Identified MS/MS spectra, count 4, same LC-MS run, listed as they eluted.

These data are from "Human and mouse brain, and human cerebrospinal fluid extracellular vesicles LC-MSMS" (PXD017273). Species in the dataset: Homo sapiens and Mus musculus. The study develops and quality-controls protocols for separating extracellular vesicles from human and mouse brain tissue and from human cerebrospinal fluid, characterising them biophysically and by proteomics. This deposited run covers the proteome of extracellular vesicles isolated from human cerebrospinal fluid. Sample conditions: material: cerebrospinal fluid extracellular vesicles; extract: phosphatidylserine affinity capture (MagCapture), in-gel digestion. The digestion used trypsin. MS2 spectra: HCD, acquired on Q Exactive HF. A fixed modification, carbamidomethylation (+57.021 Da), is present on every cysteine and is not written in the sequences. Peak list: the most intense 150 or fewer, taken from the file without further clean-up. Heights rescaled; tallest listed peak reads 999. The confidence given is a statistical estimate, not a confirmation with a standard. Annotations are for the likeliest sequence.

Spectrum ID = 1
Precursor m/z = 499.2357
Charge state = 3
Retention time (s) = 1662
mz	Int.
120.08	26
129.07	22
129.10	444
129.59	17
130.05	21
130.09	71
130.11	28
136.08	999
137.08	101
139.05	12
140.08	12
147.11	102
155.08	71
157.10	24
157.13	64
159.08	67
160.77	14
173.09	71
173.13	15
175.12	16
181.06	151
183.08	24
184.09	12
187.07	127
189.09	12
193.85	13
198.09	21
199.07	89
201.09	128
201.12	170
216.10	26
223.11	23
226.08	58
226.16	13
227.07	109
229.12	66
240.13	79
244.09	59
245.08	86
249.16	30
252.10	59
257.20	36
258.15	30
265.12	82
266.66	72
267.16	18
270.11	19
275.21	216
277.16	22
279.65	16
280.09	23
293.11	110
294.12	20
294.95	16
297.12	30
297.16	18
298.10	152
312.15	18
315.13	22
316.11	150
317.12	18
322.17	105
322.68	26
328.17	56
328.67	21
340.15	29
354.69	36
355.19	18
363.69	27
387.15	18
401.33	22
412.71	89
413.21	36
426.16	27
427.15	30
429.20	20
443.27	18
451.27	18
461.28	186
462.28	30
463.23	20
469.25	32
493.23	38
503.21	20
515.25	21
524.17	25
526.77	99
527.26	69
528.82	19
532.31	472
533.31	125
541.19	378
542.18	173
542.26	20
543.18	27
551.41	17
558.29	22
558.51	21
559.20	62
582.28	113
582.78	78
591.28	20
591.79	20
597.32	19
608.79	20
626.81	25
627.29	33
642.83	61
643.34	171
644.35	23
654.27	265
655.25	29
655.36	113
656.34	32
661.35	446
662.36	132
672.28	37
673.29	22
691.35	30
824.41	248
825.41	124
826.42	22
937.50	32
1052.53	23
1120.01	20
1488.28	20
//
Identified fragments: 136.08 -> imm. Y; 532.31 -> y5; 661.35 -> y6; 129.10 -> y1-18; 541.19 -> b5-18; 654.27 -> b6-18; 824.41 -> y7; 275.21 -> y2; 461.28 -> y4; 643.34 -> y6-18; 201.12 -> int(DL-28); 298.10 -> b3-17; 316.11 -> int(DAQ(+0.98)); 662.36 -> y6 13C; 201.09 -> int(AQ(+0.98)); 187.07 -> int(DA); 533.31 -> y5 13C; 825.41 -> y7 13C; 582.28 -> y10-18(2+); 293.11 -> int(YE); 227.07 -> b2-17; 322.17 -> y6-18(2+); 147.11 -> y1; 137.08 -> imm. Y 13C; 526.77 -> y9(2+); 412.71 -> y7(2+); 245.08 -> int(Q(+0.98)D); 265.12 -> int(YE-28); 582.78 -> y10-18(2+) 13C; 266.66 -> y5(2+); 173.09 -> int(AQ(+0.98)-28); 130.09 -> y1-17; 527.26 -> y9(2+) 13C; 159.08 -> int(DA-28); 229.12 -> int(DL); 559.20 -> b5; 244.09 -> b2; 226.08 -> b2-18; 493.23 -> precursor-18(3+); 672.28 -> b6; 257.20 -> y2-18; 413.21 -> y7(2+) 13C; 937.50 -> y8; 469.25 -> y8(2+); 249.16 -> int(LY-28); 462.28 -> y4 13C; 297.12 -> b3-18; 427.15 -> b4-17; 258.15 -> y5-17(2+); 655.25 -> b6-17; 426.16 -> b4-18; 322.68 -> y6-18(2+) 13C; 216.10 -> a2; 626.81 -> y11(2+); 644.35 -> y6-18 13C; 1052.53 -> y9; 129.07 -> int(AG); 673.29 -> b6 13C; 826.42 -> y7 13C2; 315.13 -> b3; 277.16 -> int(LY); 429.20 -> int(AQ(+0.98)DL); 294.12 -> int(YE) 13C; 443.27 -> y4-18; 267.16 -> y5(2+) 13C; 387.15 -> int(EAGE); 129.59 -> y2-17(2+)
Possible identities: {"QDAQ(+0.98)DLYEAGEKK": "99%"}
Order not fixed by the main ion series: Q1-D2, G10-E11

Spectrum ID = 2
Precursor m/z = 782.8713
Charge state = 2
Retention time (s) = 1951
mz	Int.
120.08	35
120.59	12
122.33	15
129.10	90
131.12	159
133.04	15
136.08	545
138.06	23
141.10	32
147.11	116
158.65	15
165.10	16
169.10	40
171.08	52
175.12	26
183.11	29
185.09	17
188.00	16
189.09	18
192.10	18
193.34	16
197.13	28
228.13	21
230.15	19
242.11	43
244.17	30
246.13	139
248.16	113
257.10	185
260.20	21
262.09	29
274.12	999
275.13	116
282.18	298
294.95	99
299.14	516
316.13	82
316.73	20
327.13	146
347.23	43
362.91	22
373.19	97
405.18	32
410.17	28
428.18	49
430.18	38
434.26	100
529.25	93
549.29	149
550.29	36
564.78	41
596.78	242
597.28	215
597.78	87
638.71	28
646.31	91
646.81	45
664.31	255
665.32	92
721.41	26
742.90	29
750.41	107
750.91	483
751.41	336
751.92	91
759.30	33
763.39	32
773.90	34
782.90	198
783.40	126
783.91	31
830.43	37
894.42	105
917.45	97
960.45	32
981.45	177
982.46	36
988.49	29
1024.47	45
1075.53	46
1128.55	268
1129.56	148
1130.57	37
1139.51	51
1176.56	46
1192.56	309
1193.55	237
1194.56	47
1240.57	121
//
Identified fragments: 274.12 -> b2; 1192.56 -> y11; 1128.55 -> y11-64; 664.31 -> y6; 596.78 -> y11(2+); 1193.55 -> y11 13C; 597.28 -> y11(2+) 13C; 549.29 -> y5; 1129.56 -> y11-64 13C; 246.13 -> a2; 275.13 -> b2 13C; 147.11 -> y1; 248.16 -> y2; 434.26 -> y4; 373.19 -> b3; 529.25 -> int(PAM(+15.99)NV); 665.32 -> y6 13C; 646.31 -> y12(2+); 129.10 -> y1-18; 597.78 -> y11(2+) 13C2; 316.13 -> int(PAM(+15.99)); 1194.56 -> y11 13C2; 1024.47 -> y9; 646.81 -> y12(2+) 13C; 347.23 -> y3; 564.78 -> y11-64(2+); 430.18 -> int(PAM(+15.99)N); 1130.57 -> y11-64 13C2; 550.29 -> y5 13C; 763.39 -> y7; 230.15 -> y2-18; 133.04 -> imm. C(cam)
Possible identities: {"LCVPAM(+15.99)NVN(+0.98)DSVTK": "99%"}
Order not fixed by the main ion series: L1-C2, P4-A5, M6-N7

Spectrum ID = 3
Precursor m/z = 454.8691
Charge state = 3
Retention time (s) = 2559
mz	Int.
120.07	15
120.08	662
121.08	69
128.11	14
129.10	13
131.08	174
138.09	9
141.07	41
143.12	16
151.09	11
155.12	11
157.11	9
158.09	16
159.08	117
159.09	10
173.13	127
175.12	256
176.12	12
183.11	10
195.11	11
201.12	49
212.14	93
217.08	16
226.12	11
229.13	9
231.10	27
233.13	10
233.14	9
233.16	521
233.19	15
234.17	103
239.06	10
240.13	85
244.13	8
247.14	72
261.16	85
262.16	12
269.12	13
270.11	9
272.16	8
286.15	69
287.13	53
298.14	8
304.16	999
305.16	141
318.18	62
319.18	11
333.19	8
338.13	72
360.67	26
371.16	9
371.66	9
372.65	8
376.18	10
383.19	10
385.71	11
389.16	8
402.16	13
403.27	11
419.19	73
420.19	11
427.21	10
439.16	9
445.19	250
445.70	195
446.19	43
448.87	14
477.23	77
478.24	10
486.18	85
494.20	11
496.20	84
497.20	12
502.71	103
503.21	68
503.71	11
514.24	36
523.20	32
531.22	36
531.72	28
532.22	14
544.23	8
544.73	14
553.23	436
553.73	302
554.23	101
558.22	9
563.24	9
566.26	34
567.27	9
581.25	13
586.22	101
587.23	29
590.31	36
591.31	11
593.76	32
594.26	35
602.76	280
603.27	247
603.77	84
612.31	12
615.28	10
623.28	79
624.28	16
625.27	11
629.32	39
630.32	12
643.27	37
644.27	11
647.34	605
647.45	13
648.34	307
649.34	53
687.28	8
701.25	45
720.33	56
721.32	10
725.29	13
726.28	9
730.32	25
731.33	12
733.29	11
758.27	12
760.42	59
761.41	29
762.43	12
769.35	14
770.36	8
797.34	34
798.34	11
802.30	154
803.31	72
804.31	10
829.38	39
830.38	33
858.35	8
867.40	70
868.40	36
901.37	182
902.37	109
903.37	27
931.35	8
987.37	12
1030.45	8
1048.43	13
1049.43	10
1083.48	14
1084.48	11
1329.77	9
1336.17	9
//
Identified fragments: 304.16 -> y2; 120.08 -> imm. F; 553.23 -> y9(2+); 553.73 -> y9(2+) 13C; 602.76 -> y10(2+); 175.12 -> y1; 603.27 -> y10(2+) 13C; 131.08 -> a2; 305.16 -> y2 13C; 173.13 -> int(TV-28); 159.08 -> b2; 502.71 -> y8(2+); 554.23 -> y9(2+) 13C2; 240.13 -> b3-18; 603.77 -> y10(2+) 13C2; 496.20 -> b5; 623.28 -> y5; 419.19 -> y3; 338.13 -> int(VTD(+21.98)); 867.40 -> y7; 286.15 -> y2-18; 121.08 -> imm. F 13C; 503.21 -> y8(2+) 13C; 720.33 -> y6; 287.13 -> y2-17; 201.12 -> int(TV); 141.07 -> b2-18; 643.27 -> b6; 868.40 -> y7 13C; 594.26 -> y10-17(2+); 566.26 -> y4; 797.34 -> b8; 593.76 -> y10-18(2+); 360.67 -> y6(2+); 624.28 -> y5 13C; 158.09 -> y1-17; 769.35 -> a8; 448.87 -> precursor-18(3+); 402.16 -> y3-17; 987.37 -> y8-17; 497.20 -> b5 13C; 176.12 -> y1 13C; 420.19 -> y3 13C; 503.71 -> y8(2+) 13C2; 494.20 -> y8-17(2+); 615.28 -> a6; 239.06 -> int(TD(+21.98)); 183.11 -> int(TV-18); 157.11 -> y1-18; 439.16 -> int(D(+21.98)FPG); 544.23 -> y9-18(2+); 770.36 -> a8 13C
Possible identities: {"GTVTDFPGFDER plus a sodium ion in place of a proton (+21.982 Da), site not determined": "90%"}

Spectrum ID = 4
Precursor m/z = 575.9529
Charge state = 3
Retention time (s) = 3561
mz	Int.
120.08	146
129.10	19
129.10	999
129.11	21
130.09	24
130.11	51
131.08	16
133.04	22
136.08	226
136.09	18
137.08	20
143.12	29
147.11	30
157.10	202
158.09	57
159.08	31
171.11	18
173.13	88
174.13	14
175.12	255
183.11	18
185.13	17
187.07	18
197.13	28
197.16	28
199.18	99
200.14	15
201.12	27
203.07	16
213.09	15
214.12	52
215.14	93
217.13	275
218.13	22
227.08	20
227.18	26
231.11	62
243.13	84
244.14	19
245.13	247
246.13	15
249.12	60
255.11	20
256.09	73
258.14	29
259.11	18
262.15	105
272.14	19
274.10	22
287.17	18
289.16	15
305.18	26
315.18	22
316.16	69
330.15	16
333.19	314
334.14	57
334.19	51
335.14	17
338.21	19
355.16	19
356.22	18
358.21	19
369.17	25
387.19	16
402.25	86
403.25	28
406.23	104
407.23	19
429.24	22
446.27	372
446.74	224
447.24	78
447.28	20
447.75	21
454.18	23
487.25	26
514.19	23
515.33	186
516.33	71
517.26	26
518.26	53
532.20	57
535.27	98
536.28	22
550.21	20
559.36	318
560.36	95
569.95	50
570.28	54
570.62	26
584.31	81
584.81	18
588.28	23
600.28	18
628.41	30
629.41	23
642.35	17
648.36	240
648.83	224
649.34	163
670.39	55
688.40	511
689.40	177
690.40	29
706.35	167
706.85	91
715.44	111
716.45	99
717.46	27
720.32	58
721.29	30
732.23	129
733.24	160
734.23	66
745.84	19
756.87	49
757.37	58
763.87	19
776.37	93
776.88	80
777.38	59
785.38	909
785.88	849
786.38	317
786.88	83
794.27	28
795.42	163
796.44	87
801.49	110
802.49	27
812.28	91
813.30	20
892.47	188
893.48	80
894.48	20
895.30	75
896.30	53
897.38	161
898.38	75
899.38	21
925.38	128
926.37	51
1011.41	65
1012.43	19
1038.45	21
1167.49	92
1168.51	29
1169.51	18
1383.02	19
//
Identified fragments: 129.10 -> a2; 785.38 -> y14(2+); 785.88 -> y14(2+) 13C; 688.40 -> y6; 446.27 -> y4; 559.36 -> y5; 786.38 -> y14(2+) 13C2; 333.19 -> y3; 175.12 -> y1; 245.13 -> y2-17; 648.83 -> y11(2+); 157.10 -> b2; 689.40 -> y6 13C; 706.35 -> y12(2+); 649.34 -> y11(2+) 13C; 801.49 -> y7; 262.15 -> y2; 199.18 -> int(LI-28); 560.36 -> y5 13C; 776.37 -> y14-18(2+); 215.14 -> int(IE-28); 812.28 -> b8; 706.85 -> y12(2+) 13C; 243.13 -> int(IE); 786.88 -> y14(2+) 13C3; 776.88 -> y14-18(2+) 13C; 256.09 -> int(GTD-18); 316.16 -> y3-17; 777.38 -> y14-18(2+) 13C2; 757.37 -> y13(2+) 13C; 158.09 -> y1-17; 670.39 -> y6-18; 570.28 -> precursor-18(3+) 13C; 214.12 -> b3; 130.11 -> a2 13C; 334.19 -> y3 13C; 569.95 -> precursor-18(3+); 756.87 -> y13(2+); 159.08 -> int(GT); 258.14 -> int(VGT); 690.40 -> y6 13C2; 794.27 -> b8-18; 802.49 -> y7 13C; 227.18 -> int(LI); 570.62 -> precursor-18(3+) 13C2; 315.18 -> y3-18; 133.04 -> imm. C(cam); 274.10 -> int(GTD); 429.24 -> y4-17; 129.11 -> imm. R; 1038.45 -> b10; 338.21 -> int(LIE-18); 244.14 -> y2-18; 356.22 -> int(LIE); 185.13 -> int(LA); 131.08 -> int(GT-28); 246.13 -> y2-17 13C
Possible identities: {"GVGTDEACLIEILASR plus a sodium ion in place of a proton (+21.982 Da), site not determined": "90%"}